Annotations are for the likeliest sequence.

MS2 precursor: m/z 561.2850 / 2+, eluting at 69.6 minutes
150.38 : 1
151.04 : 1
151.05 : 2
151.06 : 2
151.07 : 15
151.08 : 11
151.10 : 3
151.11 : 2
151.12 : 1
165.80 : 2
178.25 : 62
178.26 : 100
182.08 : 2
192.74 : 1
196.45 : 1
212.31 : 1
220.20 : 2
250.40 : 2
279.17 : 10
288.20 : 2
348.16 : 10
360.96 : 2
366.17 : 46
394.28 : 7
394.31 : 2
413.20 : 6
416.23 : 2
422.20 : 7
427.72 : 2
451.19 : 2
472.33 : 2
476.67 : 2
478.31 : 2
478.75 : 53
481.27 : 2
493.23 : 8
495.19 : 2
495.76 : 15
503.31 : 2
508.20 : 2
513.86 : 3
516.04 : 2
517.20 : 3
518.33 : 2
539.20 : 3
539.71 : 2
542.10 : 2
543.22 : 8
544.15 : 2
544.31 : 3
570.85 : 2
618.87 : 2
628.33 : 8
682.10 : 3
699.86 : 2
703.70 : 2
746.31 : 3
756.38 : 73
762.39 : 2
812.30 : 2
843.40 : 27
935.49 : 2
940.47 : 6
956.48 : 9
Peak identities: 478.75 [b8++], 843.40 [b7+], 279.17 [y2+], 956.48 [b8+], 422.20 [b7++], 413.20 [b7-H2O++]
Ranked matches:
* VHEYLNSLF, toss-up

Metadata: The biological source of the sample is Homo sapiens. Sample conditions: material: brain tumor tissue; clinical group: medulloblastoma; extract: HLA class I immunoprecipitation (W6/32). Digestion enzyme: none used. Which instrument and fragmentation? Orbitrap Fusion Lumos and CID.